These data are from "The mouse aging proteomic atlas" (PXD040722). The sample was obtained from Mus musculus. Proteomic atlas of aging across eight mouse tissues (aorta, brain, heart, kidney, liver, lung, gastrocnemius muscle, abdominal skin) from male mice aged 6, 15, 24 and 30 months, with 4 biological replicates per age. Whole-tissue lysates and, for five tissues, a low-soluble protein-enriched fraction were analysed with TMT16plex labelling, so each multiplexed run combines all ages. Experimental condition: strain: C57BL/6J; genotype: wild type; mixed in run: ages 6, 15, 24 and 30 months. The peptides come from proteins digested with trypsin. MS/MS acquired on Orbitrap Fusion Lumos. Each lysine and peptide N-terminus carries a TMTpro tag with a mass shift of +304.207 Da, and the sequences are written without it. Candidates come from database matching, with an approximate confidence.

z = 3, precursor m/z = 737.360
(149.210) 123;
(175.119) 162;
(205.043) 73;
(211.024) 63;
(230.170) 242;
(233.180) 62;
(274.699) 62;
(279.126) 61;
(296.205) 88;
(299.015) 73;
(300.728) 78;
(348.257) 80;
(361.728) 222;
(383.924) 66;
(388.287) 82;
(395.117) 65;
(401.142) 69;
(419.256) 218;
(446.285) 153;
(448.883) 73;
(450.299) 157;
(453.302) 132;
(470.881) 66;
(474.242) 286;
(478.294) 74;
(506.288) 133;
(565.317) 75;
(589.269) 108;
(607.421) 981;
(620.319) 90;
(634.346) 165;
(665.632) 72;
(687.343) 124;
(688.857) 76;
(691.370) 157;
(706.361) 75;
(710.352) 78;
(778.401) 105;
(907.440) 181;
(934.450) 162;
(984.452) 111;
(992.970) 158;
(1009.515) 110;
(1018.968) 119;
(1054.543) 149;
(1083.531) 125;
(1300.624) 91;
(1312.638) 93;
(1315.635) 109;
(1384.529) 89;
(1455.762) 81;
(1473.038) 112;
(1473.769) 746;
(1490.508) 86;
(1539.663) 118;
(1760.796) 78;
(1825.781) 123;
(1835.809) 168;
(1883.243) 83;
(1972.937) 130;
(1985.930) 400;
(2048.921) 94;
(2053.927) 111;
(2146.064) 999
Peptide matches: {"NSQGSEM[Oxidation]FGDDDKR": "99%"}
Molecular formula: C78[13C]14H146N22[15N]4O34S; Calculated monoisotopic mass: 2209.0567 Da; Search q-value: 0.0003; Precursor neutral mass: 2209.058 Da
Peak labels: y(1) (175.119); y(3) 2+ (361.728); b(1) (419.256); a(2) (478.294); b(2) (506.288); y(2) (607.421); b(3) (634.346); b(4) (691.370); b(5) (778.401); b(6) (907.440); y(6) (1009.515)